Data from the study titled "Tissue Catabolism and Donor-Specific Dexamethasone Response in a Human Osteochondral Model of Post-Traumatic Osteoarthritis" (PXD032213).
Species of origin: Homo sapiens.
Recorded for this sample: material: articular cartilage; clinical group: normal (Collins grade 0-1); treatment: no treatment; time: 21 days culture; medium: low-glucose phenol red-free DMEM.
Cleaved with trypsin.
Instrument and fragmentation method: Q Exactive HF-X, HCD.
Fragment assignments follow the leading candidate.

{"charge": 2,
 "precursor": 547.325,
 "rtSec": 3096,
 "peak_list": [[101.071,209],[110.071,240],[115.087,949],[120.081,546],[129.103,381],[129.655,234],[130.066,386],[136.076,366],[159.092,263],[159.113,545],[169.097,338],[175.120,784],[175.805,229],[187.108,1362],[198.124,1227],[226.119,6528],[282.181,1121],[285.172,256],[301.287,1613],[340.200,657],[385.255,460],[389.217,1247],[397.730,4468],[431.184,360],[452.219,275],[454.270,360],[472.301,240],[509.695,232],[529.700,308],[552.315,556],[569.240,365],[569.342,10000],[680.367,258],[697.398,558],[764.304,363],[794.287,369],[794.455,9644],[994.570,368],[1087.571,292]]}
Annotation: y1 (175.120); y3 (385.255); y5 (569.342); y5++ (285.172); y6 (697.398); y7 (794.455); y7++ (397.730); y8++ (454.270); y9 (994.570); b2 (187.108); y5-NH3 (552.315); y6-NH3 (680.367); y6-H2O++ (340.200); y7-NH3++ (389.217); b2-H2O (169.097); b3-H2O (282.181); a2 (159.113); internal PQ-CO (198.124); internal PQ (226.119); imm. Q (101.071)
Peptide matches:
1. VSIPQPSPLR, confident
Modifications: none
Theoretical neutral mass: 1092.6291 Da
Intensity explained: 84%
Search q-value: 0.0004
Measured neutral mass: 1092.635 Da
Specificity: one end was not made by the enzyme
Residues the ladder does not order: P6-S7, P8-L9